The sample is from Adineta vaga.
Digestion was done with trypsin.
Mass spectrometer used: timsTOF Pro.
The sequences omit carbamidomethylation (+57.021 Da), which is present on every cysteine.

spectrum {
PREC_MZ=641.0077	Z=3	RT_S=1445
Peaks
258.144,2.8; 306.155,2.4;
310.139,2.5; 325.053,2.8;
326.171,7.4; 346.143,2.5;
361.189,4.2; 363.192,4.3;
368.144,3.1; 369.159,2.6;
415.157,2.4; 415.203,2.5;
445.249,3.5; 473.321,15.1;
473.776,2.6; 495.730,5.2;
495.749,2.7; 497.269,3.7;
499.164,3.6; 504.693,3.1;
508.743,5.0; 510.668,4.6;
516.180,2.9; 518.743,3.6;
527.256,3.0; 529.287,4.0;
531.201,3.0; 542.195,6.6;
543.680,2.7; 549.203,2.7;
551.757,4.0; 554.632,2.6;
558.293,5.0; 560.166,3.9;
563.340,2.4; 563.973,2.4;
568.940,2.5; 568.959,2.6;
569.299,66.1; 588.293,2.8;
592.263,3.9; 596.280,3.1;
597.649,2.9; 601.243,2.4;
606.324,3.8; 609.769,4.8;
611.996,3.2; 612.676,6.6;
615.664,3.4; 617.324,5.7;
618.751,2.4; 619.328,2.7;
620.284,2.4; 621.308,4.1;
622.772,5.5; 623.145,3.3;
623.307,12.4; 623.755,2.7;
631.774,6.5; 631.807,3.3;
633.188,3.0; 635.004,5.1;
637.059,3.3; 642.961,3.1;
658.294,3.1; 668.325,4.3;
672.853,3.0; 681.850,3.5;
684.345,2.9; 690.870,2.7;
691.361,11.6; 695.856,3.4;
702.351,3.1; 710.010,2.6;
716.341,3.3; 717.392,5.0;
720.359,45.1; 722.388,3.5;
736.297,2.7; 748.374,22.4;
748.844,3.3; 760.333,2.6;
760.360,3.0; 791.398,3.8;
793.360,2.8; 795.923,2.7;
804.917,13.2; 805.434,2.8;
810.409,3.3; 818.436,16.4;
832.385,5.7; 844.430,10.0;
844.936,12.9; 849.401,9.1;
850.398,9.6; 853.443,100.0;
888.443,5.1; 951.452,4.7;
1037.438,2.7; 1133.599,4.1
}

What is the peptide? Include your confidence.
1. SKPIDFTGEKTEDGLKR - firm

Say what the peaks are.
| m/z | ion |
|---|---|
| 326.171 | int(PID) |
| 415.203 | b8-NH3++ |
| 473.321 | y4+ |
| 473.776 | y8++ |
| 529.287 | y9-H2O++ |
| 558.293 | y10-NH3++ |
| 569.299 | y15+++ |
| 611.996 | y16+++ |
| 617.324 | y11++ |
| 635.004 | p-H2O+++ |
| 681.850 | y12-H2O++ |
| 690.870 | y12++ |
| 716.341 | b13-NH3++ |
| 717.392 | y6+ |
| 748.374 | y13++ |
| 795.923 | y14-H2O++ |
| 804.917 | y14++ |
| 818.436 | y7+ |
| 844.430 | y15-H2O++ |
| 844.936 | y15-NH3++ |
| 853.443 | y15++ |